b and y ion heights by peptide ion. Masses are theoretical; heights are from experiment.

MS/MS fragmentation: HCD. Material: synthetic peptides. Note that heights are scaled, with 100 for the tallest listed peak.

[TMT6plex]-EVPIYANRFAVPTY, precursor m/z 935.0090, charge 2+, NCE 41
- {182.081, 2} = y(1)+
- {283.129, 9} = y(2)+
- {359.213, 100} = b(1)+
- {380.182, 8} = y(3)+
- {458.281, 30} = b(2)+
- {555.334, 5} = b(3)+
- {586.835, 5} = b(8)++
- {660.369, 2} = b(9)++
- {668.418, 14} = b(4)+
- {695.888, 2} = b(10)++
- {745.422, 1} = b(11)++
- {831.481, 6} = b(5)+
- {853.457, 2} = y(7)+
- {902.518, 3} = b(6)+
- {1016.561, 2} = b(7)+
- {1038.537, 2} = y(9)+
- {1201.600, 2} = y(10)+
- {1411.737, 6} = y(12)+

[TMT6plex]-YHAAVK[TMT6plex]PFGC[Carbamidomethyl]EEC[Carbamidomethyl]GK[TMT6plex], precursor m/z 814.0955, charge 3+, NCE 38
- {376.276, 89} = y(1)+
- {393.234, 99} = b(1)+
- {433.297, 43} = y(2)+
- {530.292, 100} = b(2)+
- {564.850, 88} = b(6)++
- {593.328, 47} = y(3)+
- {601.330, 58} = b(3)+
- {672.367, 62} = b(4)+
- {722.370, 39} = y(4)+
- {771.435, 52} = b(5)+
- {835.426, 52} = y(10)++
- {851.413, 20} = y(5)+
- {920.479, 35} = y(12)++
- {955.997, 41} = y(13)++
- {1024.526, 25} = y(14)++
- {1068.465, 36} = y(7)+
- {1128.693, 23} = b(6)+
- {1312.586, 80} = y(9)+

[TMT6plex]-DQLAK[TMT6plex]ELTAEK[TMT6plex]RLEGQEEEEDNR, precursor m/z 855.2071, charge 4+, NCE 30
- {175.119, 12} = y(1)+
- {289.162, 100} = y(2)+
- {345.197, 11} = b(1)+
- {404.189, 6} = y(3)+
- {473.256, 3} = b(2)+
- {507.821, 3} = b(5)++
- {533.231, 3} = y(4)+
- {572.342, 9} = b(6)++
- {586.340, 3} = b(3)+
- {620.980, 1} = y(13)+++
- {628.884, 5} = b(7)++
- {657.377, 3} = b(4)+
- {662.274, 3} = y(5)+
- {679.408, 3} = b(8)++
- {691.087, 3} = b(12)+++
- {714.927, 2} = b(9)++
- {759.050, 2} = y(17)+++
- {771.796, 7} = b(14)+++
- {779.448, 12} = b(10)++
- {791.317, 3} = y(6)+
- {876.504, 4} = b(17)+++
- {919.518, 4} = b(18)+++
- {930.966, 12} = y(13)++
- {962.532, 4} = b(19)+++
- {1005.547, 2} = b(20)+++
- {1025.210, 5} = y(22)+++
- {1043.889, 36} = b(21)+++
- {1081.903, 7} = b(22)+++
- {1105.439, 3} = y(9)+

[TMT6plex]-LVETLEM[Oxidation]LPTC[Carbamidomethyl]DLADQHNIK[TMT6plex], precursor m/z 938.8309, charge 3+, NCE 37
- {343.254, 39} = b(1)+
- {370.734, 28} = y(4)++
- {376.276, 100} = y(1)+
- {434.764, 4} = y(5)++
- {442.323, 29} = b(2)+
- {489.360, 48} = y(2)+
- {492.277, 8} = y(6)++
- {527.796, 8} = y(7)++
- {571.365, 39} = b(3)+
- {584.338, 21} = y(8)++
- {603.403, 97} = y(3)+
- {641.851, 3} = y(9)++
- {672.413, 61} = b(4)+
- {721.867, 8} = y(10)++
- {740.462, 53} = y(4)+
- {785.497, 58} = b(5)+
- {820.917, 29} = y(12)++
- {868.520, 29} = y(5)+
- {877.459, 6} = y(13)++
- {914.540, 90} = b(6)+
- {983.547, 26} = y(6)+
- {1054.584, 26} = y(7)+
- {1061.575, 43} = b(7)+
- {1167.668, 10} = y(8)+
- {1174.659, 27} = b(8)+
- {1282.695, 6} = y(9)+
- {1543.774, 3} = y(11)+
- {1640.826, 8} = y(12)+

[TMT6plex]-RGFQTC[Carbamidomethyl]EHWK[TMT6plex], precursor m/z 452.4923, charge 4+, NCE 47
- {193.639, 6} = b(1)++
- {222.150, 9} = b(2)++
- {295.684, 12} = b(3)++
- {350.211, 4} = y(3)++
- {359.714, 28} = b(4)++
- {376.276, 100} = y(1)+
- {386.271, 9} = b(1)+
- {406.536, 3} = y(7)+++
- {410.237, 17} = b(5)++
- {443.293, 1} = b(2)+
- {490.253, 14} = b(6)++
- {554.774, 9} = b(7)++
- {562.355, 52} = y(2)+
- {590.361, 15} = b(3)+
- {609.300, 3} = y(7)++
- {623.303, 1} = b(8)++
- {699.414, 3} = y(3)+
- {718.420, 6} = b(4)+
- {819.467, 3} = b(5)+
- {979.498, 2} = b(6)+
- {1108.541, 2} = b(7)+

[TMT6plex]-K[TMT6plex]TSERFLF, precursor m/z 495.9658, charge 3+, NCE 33
- {166.086, 100} = y(1)+
- {279.170, 33} = y(2)+
- {294.218, 45} = b(1)++
- {344.742, 30} = b(2)++
- {388.258, 33} = b(3)++
- {452.779, 91} = b(4)++
- {530.829, 15} = b(5)++
- {582.340, 85} = y(4)+
- {604.364, 9} = b(6)++
- {660.906, 6} = b(7)++
- {711.382, 6} = y(5)+
- {798.414, 12} = y(6)+
- {899.462, 27} = y(7)+